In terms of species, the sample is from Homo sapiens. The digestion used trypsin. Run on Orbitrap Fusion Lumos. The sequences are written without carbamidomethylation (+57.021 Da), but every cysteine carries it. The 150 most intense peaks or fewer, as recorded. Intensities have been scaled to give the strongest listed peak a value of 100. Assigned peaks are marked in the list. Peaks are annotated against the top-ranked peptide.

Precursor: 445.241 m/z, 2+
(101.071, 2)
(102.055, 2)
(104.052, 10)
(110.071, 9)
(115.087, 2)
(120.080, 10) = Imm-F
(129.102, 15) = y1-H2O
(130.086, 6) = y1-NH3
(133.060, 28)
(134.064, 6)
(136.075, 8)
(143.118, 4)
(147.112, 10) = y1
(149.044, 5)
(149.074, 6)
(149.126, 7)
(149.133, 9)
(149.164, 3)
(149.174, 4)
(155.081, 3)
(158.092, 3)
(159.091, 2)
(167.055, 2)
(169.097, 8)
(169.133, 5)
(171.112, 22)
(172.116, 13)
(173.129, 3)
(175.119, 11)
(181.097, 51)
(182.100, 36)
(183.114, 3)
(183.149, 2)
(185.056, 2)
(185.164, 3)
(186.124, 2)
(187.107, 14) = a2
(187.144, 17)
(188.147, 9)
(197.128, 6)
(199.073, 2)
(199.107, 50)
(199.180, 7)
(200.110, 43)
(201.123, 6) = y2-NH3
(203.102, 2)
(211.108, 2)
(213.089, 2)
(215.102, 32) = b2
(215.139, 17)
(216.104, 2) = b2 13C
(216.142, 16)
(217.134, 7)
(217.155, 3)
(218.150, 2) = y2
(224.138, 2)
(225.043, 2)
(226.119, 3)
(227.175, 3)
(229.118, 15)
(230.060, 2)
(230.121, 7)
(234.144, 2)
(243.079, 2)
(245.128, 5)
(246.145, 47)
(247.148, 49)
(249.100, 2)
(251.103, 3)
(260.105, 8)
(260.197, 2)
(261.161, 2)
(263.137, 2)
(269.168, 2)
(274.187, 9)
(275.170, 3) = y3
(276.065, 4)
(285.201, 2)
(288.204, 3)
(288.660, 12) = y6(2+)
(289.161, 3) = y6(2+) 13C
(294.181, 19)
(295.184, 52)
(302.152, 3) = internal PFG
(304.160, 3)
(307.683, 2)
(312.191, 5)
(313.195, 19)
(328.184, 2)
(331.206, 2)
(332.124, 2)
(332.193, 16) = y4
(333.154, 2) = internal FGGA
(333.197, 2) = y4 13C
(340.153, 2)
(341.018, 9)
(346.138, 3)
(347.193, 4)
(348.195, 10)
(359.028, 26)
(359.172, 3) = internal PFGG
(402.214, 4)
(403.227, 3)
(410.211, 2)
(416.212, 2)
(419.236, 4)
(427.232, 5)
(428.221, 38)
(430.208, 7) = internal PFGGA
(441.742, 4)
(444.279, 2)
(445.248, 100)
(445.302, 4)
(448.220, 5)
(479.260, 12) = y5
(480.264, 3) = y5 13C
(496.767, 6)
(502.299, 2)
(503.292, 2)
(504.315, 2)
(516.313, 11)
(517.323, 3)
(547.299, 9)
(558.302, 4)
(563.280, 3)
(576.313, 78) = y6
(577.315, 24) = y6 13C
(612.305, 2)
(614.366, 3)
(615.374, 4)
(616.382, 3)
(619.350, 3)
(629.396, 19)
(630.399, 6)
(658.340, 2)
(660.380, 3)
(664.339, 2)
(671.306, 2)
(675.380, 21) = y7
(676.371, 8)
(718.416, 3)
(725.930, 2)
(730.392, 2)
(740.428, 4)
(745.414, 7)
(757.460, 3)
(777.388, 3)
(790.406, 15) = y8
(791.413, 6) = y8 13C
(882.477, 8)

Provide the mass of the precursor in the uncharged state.
888.467 Da; that is (m/z − 1.00728) times 2.

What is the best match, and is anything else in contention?
VDVPFGGAK
Match confidence: firm, 99%

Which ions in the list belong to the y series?
y1, y2, y3, y4, y5, y6, y7 and y8.

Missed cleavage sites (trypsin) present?
No missed cleavages.